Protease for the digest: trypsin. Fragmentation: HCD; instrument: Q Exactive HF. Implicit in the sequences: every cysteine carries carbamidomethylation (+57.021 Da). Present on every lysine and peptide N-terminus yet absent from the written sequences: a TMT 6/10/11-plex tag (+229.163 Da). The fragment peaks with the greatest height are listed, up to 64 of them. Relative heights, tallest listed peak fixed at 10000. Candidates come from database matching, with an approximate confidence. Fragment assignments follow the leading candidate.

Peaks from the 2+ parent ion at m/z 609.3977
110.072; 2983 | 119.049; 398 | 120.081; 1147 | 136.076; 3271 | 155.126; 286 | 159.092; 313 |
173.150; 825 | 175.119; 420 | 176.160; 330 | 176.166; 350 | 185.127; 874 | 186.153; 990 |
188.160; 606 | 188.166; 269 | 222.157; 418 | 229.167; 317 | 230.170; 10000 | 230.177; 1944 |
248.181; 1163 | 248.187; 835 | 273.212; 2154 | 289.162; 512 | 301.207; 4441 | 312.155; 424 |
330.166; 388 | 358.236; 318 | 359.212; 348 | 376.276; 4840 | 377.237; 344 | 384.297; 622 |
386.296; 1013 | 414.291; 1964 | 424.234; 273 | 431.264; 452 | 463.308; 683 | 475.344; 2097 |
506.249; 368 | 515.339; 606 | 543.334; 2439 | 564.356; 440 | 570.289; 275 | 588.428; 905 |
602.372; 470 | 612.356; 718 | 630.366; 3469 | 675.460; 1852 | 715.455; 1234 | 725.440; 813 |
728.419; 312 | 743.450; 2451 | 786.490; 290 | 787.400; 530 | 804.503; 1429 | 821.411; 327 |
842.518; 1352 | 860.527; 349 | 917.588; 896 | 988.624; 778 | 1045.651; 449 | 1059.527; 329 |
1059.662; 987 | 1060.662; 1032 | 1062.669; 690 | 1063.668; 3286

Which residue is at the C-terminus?
Lysine (K).

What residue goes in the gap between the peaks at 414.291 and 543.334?
The gap is 129.043, which matches glutamate (E), residue mass 129.043.

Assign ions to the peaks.
y1	376.276
y2	475.344
y3	588.428
y4	675.460
y5	804.503
y6	917.588
b1	301.207
b2	414.291
b3	543.334
b4	630.366
b5	743.450
b6	842.518
y5-H2O	786.490
b4-H2O	612.356
b5-H2O	725.440
a1	273.212
a2	386.296
a3	515.339
a4	602.372
a5	715.455
IES-H2O internal	312.155
IES internal	330.166
intact tag	230.170

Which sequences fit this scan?
AIESLVK [very strong, 99%]

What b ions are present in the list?
b1, b2, b3, b4, b5 and b6.